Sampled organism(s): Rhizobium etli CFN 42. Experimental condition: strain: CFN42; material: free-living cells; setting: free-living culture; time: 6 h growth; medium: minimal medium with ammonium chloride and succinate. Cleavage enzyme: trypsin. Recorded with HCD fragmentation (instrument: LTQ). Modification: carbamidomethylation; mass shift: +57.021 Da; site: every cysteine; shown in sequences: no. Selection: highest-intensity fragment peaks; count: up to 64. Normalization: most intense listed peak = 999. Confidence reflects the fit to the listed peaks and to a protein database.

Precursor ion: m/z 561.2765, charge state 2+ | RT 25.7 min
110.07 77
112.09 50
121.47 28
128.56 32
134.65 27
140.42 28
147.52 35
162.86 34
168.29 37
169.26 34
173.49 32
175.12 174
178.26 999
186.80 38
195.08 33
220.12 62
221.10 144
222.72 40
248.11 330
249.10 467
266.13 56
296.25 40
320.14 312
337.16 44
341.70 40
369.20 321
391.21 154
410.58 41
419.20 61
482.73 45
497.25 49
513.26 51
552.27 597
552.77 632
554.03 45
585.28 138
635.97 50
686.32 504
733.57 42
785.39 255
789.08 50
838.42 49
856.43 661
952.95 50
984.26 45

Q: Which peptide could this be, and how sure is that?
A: QHAVTTDGHR
Estimated confidence: 99%
Could also be: none close

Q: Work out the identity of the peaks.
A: 110.07: immonium H | 112.09: immonium R-NH3 | 175.12: y1 | 248.11: b2-H2O | 249.10: b2-NH3 | 266.13: b2 | 320.14: b3-NH3 | 337.16: b3 | 369.20: y3 | 419.20: b4-NH3 | 497.25: y9++ | 552.27: parent-H2O++ | 552.77: parent-NH3++ | 585.28: y5 | 686.32: y6 | 785.39: y7 | 838.42: y8-H2O | 856.43: y8

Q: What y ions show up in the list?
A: y1, y3, y5, y6, y7, y8 and y9.

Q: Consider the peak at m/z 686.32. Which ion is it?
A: What appears at m/z 686.32 is y6, namely the last 6 residues (TTDGHR), charge 1+.

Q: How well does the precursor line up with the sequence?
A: Compared with the calculated m/z (561.2760), the error amounts to +1.0 ppm.

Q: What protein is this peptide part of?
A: Porphobilinogen deaminase (hemC, Q2K3D6), residues 273 to 282.